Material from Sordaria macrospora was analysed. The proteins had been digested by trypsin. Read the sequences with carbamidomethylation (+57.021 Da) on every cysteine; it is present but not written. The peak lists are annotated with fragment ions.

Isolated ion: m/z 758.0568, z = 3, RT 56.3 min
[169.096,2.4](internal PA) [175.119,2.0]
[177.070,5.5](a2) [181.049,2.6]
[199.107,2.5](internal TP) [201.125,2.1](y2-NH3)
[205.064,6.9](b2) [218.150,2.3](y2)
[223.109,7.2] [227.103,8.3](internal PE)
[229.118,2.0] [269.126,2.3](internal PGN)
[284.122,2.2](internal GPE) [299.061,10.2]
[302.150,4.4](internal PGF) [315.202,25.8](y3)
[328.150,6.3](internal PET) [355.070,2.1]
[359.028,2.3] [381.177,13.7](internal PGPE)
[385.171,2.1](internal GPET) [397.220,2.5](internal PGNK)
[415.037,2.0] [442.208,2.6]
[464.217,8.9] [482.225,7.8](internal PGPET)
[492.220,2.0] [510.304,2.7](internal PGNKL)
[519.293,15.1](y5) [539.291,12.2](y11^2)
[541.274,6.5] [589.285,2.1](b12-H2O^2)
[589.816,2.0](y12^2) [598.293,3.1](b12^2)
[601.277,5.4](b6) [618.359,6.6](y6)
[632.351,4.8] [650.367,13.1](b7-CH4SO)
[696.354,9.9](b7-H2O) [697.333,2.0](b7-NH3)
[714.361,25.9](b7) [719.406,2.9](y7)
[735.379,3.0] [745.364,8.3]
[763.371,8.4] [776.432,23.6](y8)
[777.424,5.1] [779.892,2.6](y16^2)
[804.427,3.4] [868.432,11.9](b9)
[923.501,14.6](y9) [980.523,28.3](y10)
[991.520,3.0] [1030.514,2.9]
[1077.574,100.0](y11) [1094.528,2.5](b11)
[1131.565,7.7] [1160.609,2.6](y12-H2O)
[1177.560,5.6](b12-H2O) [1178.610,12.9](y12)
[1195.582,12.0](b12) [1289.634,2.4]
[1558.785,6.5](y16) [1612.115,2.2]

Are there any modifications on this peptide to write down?
Yes. Modification list: oxidation on M1.

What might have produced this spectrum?
- M(ox)GPGNKLPGPETPGFGTVGFPAK (0.99)

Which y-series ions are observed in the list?
y2, y3, y5, y6, y7, y8, y9, y10, y11, y12 and y16.

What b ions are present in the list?
b2, b6, b7, b9, b11 and b12.

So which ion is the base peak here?
The signal at m/z 1077.574 corresponds to y11, namely the last 11 residues (PGFGTVGFPAK), charge 1+.

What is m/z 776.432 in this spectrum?
The ion at m/z 776.432 is y8, corresponding to the last 8 residues (GTVGFPAK), charge 1+.